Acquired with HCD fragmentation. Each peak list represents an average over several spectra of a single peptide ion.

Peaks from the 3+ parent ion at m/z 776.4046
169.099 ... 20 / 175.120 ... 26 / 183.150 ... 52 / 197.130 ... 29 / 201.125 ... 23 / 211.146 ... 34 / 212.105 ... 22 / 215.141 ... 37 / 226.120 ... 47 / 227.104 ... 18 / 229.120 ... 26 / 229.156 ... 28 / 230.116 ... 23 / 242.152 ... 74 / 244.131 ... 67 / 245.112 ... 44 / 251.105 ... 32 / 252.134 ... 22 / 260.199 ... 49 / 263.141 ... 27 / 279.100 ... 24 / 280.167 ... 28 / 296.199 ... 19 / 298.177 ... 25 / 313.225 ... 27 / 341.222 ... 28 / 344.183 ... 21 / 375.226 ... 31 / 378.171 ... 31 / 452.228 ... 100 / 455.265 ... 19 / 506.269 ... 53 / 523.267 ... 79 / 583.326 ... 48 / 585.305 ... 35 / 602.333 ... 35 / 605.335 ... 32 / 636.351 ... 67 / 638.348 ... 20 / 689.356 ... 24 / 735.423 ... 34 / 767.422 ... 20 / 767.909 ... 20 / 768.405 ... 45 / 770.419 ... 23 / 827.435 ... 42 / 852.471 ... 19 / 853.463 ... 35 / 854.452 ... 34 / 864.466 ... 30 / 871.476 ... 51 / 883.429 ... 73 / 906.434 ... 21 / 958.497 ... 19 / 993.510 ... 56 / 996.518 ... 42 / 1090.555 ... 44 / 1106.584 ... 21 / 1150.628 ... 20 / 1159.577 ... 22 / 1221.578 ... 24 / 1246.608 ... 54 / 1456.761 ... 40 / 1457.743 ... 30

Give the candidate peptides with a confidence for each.
AGLVFNPATPLSYLDYVMDKL
Confidence in the match: very high
Next best: none in contention

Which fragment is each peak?
b3 242.152, y2 260.199, int(PLS-H2O) 280.167, int(PLS) 298.177, a4 313.225, b4 341.222, y3 375.226, int(DYV) 378.171, y4 506.269, b6-NH3 585.305, b6 602.333, y5 605.335, int(PLSYLD) 689.356, y6 768.405, b8 770.419, b9-H2O 853.463, b9-NH3 854.452, b9 871.476, y7 883.429, y8 996.518, b12-H2O 1150.628, y9 1159.577, y10 1246.608, y12 1456.761, y12 isotope 1457.743

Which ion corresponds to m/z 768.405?
For m/z 768.405, the assignment is y6: the last 6 residues (YVMDKL), charge 1+.

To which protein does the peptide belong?
Ribulose-phosphate 3-epimerase (rpe, P0AG07), residues 113 to 133.

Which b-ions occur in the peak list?
b3, b4, b6, b8 and b9.